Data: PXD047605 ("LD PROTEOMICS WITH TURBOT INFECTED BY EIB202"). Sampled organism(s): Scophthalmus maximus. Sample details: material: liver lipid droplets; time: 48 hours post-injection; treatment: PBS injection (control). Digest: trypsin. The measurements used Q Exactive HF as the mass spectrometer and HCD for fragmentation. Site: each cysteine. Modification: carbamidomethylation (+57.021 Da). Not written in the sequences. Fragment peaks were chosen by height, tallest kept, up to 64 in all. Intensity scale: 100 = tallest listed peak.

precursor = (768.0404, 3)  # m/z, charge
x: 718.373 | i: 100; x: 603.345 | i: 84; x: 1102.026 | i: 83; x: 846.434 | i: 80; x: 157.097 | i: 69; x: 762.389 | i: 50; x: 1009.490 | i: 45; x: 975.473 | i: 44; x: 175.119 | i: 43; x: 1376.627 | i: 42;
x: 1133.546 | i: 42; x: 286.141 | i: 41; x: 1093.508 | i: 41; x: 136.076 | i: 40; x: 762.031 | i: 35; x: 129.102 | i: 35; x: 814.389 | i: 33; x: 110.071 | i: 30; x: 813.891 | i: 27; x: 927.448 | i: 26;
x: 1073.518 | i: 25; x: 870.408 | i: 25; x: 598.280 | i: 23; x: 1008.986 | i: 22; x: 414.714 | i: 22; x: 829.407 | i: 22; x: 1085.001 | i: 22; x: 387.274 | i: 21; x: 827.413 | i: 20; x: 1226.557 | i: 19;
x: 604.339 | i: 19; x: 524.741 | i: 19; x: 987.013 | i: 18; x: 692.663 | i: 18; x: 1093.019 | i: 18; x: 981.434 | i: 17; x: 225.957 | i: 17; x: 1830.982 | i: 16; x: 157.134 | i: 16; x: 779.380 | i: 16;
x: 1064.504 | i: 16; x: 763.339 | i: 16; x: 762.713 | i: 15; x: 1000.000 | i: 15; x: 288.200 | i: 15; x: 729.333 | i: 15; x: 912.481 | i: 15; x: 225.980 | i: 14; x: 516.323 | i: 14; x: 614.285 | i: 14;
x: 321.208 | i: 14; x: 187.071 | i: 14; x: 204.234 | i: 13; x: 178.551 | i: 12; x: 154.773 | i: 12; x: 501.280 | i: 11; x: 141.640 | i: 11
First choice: VGEYNIHINEGTEQDSEVLR (99%)
Molecular formula: C97H152N28O37
Bonds covered: 15 of 19
Neutral mass: 2301.099 Da
Identified fragments:
ion	m/z
y6	718.37
y5	603.35
y19^2+	1102.03
y7	846.43
b2	157.10
y17^2+ isotope	1009.49
y8	975.47
y1	175.12
y12	1376.63
y10	1133.55
b3	286.14
y19-NH3^2+	1093.51
Y immonium	136.08
prec-H2O^3+	762.03
a2	129.10
y14^2+ isotope	814.39
H immonium	110.07
y14^2+	813.89
y16^2+	927.45
y18^2+	1073.52
y17^2+	1008.99
y7-H2O^2+	414.71
y7-NH3	829.41
y3	387.27
y19-H2O^2+	1093.02
b19^2+	1064.50
y2	288.20
y4	516.32
int GE	187.07